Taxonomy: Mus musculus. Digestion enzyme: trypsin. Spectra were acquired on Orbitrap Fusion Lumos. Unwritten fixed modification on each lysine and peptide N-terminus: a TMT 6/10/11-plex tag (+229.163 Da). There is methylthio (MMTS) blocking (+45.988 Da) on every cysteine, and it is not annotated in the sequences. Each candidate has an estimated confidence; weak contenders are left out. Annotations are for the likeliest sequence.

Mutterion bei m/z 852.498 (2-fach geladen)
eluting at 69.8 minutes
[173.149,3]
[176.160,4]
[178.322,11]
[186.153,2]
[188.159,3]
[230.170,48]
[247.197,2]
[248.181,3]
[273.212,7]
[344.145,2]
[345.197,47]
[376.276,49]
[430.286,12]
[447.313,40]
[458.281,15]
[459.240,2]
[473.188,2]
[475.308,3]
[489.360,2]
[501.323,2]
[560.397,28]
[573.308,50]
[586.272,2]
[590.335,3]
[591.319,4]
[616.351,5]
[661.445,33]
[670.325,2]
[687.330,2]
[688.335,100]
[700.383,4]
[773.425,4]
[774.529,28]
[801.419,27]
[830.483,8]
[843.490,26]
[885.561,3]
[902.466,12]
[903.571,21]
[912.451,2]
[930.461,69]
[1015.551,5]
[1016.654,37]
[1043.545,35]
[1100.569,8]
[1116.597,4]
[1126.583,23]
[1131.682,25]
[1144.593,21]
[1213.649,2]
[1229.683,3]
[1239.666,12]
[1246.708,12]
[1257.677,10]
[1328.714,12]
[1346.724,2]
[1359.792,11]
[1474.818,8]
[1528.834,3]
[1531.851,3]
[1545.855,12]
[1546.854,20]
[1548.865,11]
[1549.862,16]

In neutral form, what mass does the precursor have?
The expression (m/z − 1.00728) × 2 evaluates to 1702.981 Da.

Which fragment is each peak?
y1 +K 376.276; y2 +A 447.313; y3 +L 560.397; y4 +T 661.445; y5 +L 774.529; y6 +E 903.571; y7 +L 1016.654; y8 +D 1131.682; y9 +D 1246.708; y10 +I 1359.792; b1 +D 345.197; b2 +I 458.281; b3 +D 573.308; b4 +D 688.335; b5 +L 801.419; b6 +E 930.461; b7 +L 1043.545; b8 +T 1144.593; b9 +L 1257.677; b10 +A 1328.714; y6-H2O 885.561; y9-NH3 1229.683; b4-H2O 670.325; b6-H2O 912.451; b8-H2O 1126.583; b9-H2O 1239.666; a2 430.286; a5 773.425; a6 902.466; a7 1015.551; a8 1116.597; precursor-H2O²⁺ 843.490; internal IDD 344.145; internal DDLE 473.188; cleaved tag 230.170

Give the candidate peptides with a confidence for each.
DIDDLELTLAK
Confidence in the match: 99%

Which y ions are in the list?
y1, y2, y3, y4, y5, y6, y7, y8, y9 and y10.

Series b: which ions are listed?
b1, b2, b3, b4, b5, b6, b7, b8, b9 and b10.

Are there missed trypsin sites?
Missed sites: 0.